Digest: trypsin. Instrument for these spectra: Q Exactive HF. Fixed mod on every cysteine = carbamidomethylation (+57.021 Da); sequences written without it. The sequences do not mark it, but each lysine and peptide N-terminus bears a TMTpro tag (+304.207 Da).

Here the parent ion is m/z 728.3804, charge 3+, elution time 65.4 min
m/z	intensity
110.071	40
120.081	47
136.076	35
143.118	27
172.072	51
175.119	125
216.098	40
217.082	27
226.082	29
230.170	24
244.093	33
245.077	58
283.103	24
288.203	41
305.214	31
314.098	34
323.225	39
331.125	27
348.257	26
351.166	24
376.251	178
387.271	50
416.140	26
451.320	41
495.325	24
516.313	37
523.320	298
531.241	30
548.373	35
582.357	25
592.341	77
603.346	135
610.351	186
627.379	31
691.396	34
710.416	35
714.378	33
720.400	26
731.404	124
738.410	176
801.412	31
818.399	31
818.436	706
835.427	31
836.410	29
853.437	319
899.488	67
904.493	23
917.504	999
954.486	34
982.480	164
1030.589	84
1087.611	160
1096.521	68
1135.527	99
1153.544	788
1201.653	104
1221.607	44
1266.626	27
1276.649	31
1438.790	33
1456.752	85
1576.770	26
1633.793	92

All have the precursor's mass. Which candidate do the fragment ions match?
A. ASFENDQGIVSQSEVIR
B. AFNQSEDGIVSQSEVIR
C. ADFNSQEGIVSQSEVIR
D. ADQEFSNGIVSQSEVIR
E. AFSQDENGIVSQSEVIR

AFSQDENGIVSQSEVIR (E).

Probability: 99%
Explained peaks: 175.119 [y1] | 288.203 [y2] | 387.271 [y3] | 516.313 [y4] | 603.346 [y5] | 731.404 [y6] | 818.436 [y7] | 917.504 [y8] | 1030.589 [y9] | 1087.611 [y10] | 1201.653 [y11] | 376.251 [b1] | 523.320 [b2] | 610.351 [b3] | 738.410 [b4] | 853.437 [b5] | 982.480 [b6] | 1096.521 [b7] | 1153.544 [b8] | 1266.626 [b9] | 714.378 [y6-NH3] | 801.412 [y7-NH3] | 899.488 [y8-H2O] | 592.341 [b3-H2O] | 720.400 [b4-H2O] | 835.427 [b5-H2O] | 836.410 [b5-NH3] | 1135.527 [b8-H2O] | 348.257 [a1] | 495.325 [a2] | 582.357 [a3] | 710.416 [a4] | 954.486 [a6] | 172.072 [internal NG] | 216.098 [internal SQ] | 217.082 [internal SE] | 244.093 [internal QD] | 245.077 [internal DE] | 331.125 [internal SQD] | 416.140 [internal DENG] | 120.081 [Imm-F] | 305.214 [intact tag]